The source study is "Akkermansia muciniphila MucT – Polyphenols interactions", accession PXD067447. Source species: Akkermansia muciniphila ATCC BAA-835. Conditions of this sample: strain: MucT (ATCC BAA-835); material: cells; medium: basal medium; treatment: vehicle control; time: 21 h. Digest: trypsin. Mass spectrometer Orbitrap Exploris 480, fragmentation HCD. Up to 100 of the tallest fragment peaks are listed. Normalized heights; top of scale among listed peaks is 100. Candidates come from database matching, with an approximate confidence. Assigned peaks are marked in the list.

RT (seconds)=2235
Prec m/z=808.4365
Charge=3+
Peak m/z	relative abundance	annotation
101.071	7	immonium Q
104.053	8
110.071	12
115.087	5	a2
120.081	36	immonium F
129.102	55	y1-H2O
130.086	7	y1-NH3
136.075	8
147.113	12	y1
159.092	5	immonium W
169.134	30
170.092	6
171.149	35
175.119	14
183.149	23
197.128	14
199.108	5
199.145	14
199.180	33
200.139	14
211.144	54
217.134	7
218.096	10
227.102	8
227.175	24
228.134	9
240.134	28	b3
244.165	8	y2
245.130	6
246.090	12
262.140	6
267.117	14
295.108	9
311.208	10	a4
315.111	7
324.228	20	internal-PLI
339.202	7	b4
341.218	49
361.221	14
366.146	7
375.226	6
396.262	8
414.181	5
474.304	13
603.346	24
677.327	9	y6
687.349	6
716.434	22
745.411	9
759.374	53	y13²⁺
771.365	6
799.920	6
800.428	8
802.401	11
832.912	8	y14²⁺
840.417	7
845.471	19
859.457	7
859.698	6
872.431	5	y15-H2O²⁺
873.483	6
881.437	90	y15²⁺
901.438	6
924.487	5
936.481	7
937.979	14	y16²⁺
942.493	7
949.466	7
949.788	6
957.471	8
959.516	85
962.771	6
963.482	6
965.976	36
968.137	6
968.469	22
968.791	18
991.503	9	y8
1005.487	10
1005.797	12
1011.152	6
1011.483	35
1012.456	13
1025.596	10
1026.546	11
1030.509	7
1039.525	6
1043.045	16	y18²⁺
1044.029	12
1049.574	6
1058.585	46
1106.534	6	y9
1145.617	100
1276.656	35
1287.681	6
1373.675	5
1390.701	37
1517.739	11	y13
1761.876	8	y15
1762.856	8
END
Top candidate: AAPVPLIPFPSQVDWKTGTC(pam)PK (0.70)
Neutral mass: 2422.288 Da